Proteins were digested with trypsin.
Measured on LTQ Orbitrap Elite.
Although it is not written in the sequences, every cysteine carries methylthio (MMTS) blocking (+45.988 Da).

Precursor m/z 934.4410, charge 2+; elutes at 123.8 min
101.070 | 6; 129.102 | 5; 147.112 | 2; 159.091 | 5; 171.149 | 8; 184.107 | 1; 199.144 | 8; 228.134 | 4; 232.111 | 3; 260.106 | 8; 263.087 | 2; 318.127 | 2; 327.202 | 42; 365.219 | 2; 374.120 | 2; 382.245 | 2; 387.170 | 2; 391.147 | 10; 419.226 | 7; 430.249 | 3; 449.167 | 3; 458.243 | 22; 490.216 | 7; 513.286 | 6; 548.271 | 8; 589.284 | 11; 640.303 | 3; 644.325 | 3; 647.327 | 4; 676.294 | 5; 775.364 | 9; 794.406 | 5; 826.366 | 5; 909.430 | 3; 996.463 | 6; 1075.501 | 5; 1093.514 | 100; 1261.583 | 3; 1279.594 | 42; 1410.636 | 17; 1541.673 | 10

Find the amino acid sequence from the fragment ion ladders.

The precursor, m/z 934.4410 with charge state 2+, has neutral mass 1866.867 Da.

y ladder, read from the C-terminal end, beginning with water plus a proton (19.018):
y1 147.112: +128.094 = K
y ion 419.226: +272.114 = an unresolved gap
y ion 548.271: +129.045 = E
y ion 794.406: +246.135 = a gap consistent with F + V
y ion 909.430: +115.024 = D
y ion 996.463: +87.033 = S
y ion 1093.514: +97.051 = P
y ion 1279.594: +186.080 = W
y ion 1410.636: +131.042 = M
y ion 1541.673: +131.037 = M
From the last y ion to the whole peptide (MH+): 326.20 = an unresolved gap

Series: b; read from: N-terminus; start: a proton (1.007):
b2 199.144: +198.137 = a mass that would fit V + V
b3 327.202: +128.058 = Q
b4 458.243: +131.041 = M
b5 589.284: +131.041 = M
b6 775.364: +186.080 = W

Result: {198.137}QMMWPSD{246.135}E{272.114}K, incomplete where a mass is shown.

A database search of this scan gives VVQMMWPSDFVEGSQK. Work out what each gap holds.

The gap of 198.137 is VV, calculated 198.137.
The gap of 246.135 is FV, calculated 246.137.
The gap of 272.114 is GSQ, calculated 272.112.
Calculated mass 1866.864 Da; observed 1866.867 Da.

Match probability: 99%
Peak identities:
mz,ion
147.112,y1
419.226,y4
548.271,y5
794.406,y7
909.430,y8
996.463,y9
1093.514,y10
1279.594,y11
640.303,y11(2+)
1410.636,y12
1541.673,y13
199.144,b2
327.202,b3
458.243,b4
589.284,b5
775.364,b6
129.102,y1-H2O
490.216,y9-NH3(2+)
1075.501,y10-H2O
1261.583,y11-H2O
826.366,y14-H2O(2+)
171.149,a2
430.249,a4
228.134,int VQ
232.111,int QM-CO
260.106,int QM
263.087,int MM
318.127,int MW
391.147,int QMM
449.167,int MMW
101.070,imm. Q
159.091,imm. W